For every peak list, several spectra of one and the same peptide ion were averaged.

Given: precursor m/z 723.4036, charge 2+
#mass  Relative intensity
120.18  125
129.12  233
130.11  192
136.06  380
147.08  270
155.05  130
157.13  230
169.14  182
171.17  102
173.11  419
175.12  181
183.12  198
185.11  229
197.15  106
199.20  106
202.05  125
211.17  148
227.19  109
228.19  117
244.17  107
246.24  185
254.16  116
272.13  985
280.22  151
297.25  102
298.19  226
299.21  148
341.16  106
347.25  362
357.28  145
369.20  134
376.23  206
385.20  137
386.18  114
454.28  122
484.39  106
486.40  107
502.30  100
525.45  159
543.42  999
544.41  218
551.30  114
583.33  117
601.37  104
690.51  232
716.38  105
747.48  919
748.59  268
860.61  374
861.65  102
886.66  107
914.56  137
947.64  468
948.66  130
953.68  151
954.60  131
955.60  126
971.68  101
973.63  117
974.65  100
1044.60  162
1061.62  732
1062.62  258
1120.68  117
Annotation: y1 at 147.08 | y2 at 246.24 | y3 at 347.25 | y5 at 543.42 | y6 at 690.51 | y7 at 747.48 | y8 at 860.61 | y9 at 947.64 | y10 at 1061.62 | b3 at 272.13 | b4 at 385.20 | y1-H2O at 129.12 | y2-H2O at 228.19 | y10-NH3 at 1044.60 | b2-H2O at 183.12 | b3-H2O at 254.16 | a2 at 173.11 | a3 at 244.17 | a4 at 357.28 | F immonium at 120.18 | y5 isotope at 544.41 | y7 isotope at 748.59 | y8 isotope at 861.65 | y9 isotope at 948.66 | y10 isotope at 1062.62
Best match: AEALNSLGFPVTVK
Probability correct: 0.99
Modifications: none
Formula: C66H108N16O20
Theoretical neutral mass: 1444.7926 Da
Explained intensity: 60%
Bond coverage: 10 of 13
Residues the ladder does not order: A1-A3, P10-V11

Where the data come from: Sample species: Zea mays. Note that fragmentation was by HCD. Fragment tolerance: 0.5 m/z.